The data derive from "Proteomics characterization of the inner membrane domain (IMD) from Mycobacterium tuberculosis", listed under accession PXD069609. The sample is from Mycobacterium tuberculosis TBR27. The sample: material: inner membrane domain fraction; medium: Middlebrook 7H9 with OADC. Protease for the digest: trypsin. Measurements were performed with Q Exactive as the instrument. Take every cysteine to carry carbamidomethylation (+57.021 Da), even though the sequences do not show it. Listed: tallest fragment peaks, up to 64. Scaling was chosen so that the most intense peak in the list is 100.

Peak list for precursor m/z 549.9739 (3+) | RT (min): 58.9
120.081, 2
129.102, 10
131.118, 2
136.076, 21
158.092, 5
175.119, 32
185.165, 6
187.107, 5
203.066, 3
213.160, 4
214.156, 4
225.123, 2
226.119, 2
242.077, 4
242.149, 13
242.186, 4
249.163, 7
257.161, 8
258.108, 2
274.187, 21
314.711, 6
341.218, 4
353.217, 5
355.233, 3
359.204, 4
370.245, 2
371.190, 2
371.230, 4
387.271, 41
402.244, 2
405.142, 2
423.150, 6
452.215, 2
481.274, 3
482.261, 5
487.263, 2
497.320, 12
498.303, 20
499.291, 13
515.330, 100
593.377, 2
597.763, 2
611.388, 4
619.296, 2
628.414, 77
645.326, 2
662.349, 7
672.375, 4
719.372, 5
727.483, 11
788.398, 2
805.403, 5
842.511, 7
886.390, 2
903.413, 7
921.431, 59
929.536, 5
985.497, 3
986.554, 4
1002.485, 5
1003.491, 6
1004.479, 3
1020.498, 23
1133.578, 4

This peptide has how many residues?
Residue count: 14.

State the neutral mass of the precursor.
1646.900 Da; that is (m/z − 1.00728) times 3.

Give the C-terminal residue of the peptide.
That is arginine (R).

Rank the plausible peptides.
KLEQYGSDVLQLVR
Assignment confidence: high, 99%

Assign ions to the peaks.
515.33: y4, 628.41: y5, 921.43: b8, 387.27: y3, 175.12: y1, 1020.50: b9, 274.19: y2, 136.08: imm Y, 498.30: y4-NH3, 499.29: b4, 242.15: int LQ, 497.32: y4-H2O, 727.48: y6, 257.16: y2-NH3, 842.51: y7, 662.35: b5, 903.41: b8-H2O, 423.15: int YGSD, 1003.49: b9-H2O M+1, 314.71: y5(2+), 185.17: int VL-CO, 482.26: b4-NH3, 158.09: y1-NH3, 353.22: b3-H2O, 719.37: b6, 1002.49: b9-H2O, 929.54: y8, 371.23: b3, 213.16: int VL, 611.39: y5-NH3, 242.19: b2, 1133.58: b10, 214.16: int LQ-CO, 986.55: y9, 341.22: int VLQ, 1004.48: b9-H2O M+2, 481.27: b4-H2O, 355.23: int LQL, 203.07: int SD, 371.19: int LEQ, 370.25: y3-NH3, 645.33: b5-NH3, 788.40: b7-H2O, 258.11: int EQ, 452.22: b8-H2O(2+)

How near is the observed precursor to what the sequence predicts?
With a calculated m/z of 549.9737, the error comes to +0.4 ppm.